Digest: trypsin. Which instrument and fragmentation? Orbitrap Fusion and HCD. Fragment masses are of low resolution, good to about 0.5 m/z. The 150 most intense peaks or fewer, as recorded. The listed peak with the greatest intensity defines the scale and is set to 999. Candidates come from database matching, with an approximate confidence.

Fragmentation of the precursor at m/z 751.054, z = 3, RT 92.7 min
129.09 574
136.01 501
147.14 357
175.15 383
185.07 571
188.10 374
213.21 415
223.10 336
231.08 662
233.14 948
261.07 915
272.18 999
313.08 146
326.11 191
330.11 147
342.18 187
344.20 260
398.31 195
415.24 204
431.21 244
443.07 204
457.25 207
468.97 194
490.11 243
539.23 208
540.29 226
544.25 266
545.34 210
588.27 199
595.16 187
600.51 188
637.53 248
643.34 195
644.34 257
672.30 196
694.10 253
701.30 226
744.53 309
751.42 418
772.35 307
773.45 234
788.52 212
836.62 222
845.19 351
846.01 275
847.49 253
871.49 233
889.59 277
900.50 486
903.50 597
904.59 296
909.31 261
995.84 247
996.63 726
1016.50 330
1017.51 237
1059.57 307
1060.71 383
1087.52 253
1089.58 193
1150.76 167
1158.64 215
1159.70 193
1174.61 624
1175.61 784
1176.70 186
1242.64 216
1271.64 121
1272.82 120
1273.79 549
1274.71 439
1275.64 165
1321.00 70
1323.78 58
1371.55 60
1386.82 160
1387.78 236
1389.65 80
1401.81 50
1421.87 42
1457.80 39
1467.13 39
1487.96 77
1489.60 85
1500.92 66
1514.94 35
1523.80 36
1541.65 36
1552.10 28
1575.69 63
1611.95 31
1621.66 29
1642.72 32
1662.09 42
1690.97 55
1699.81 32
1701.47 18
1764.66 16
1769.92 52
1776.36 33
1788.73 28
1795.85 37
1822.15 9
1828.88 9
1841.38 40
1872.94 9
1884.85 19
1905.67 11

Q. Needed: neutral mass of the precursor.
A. The value is 2250.140 Da, the product of (m/z − 1.00728) and 3.

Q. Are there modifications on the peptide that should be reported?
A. Nope.

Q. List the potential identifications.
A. MESSQNSTIVSALMEVIQKR
How sure: 0.99

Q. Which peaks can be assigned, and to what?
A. 175.15 y1, 233.14 a2, 261.07 b2, 330.11 b3-H2O, 431.21 y3, 539.23 b10++, 544.25 y4, 588.27 y10++, 637.53 y11++, 643.34 y5, 694.10 y12++, 744.53 y13++, 772.35 y6, 845.19 y15++, 903.50 y7, 904.59 y7 M+1, 909.31 y16++, 995.84 y18++, 1016.50 y8, 1017.51 y8 M+1, 1060.71 y19++, 1087.52 y9, 1174.61 y10, 1273.79 y11, 1274.71 y11 M+1, 1386.82 y12, 1487.96 y13

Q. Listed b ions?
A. b2 and b10.

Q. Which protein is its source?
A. LOC733265 protein (LOC733265, A1L3E1), residues 390 to 409; the same sequence is also encoded elsewhere (other genes: 2).

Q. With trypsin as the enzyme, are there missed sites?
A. The peptide has 1, after K19.

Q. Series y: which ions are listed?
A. y1, y3, y4, y5, y6, y7, y8, y9, y10, y11, y12, y13, y15, y16, y18 and y19.